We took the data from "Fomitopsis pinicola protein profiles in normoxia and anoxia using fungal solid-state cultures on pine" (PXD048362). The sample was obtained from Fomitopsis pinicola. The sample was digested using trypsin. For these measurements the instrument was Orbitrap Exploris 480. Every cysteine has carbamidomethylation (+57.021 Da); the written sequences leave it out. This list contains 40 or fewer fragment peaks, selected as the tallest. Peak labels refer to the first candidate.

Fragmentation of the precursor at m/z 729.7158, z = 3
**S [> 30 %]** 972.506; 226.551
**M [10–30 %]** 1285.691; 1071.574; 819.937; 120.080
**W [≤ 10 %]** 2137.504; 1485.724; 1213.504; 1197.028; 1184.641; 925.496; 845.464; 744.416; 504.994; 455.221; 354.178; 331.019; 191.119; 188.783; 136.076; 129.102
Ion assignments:
972.506  y9
1071.574  y10
1184.641  y11
1285.691  y12
819.937  y15^2
191.119  a2
354.178  internal PQQ
455.221  internal TPQQ
120.080  imm(F)
ID: FAQTTPQQTIVGASHNALFR
Certainty: 0.90
PTMs: none | Theoretical neutral mass: 2186.1232 Da | Backbone bonds with an ion: 5 of 19 | Source protein: VID27 cytoplasmic protein (FOMPIDRAFT_1028616, S8FRB9) | Residues whose order the peaks leave open: F1-T5, P6-Q8, G12-R20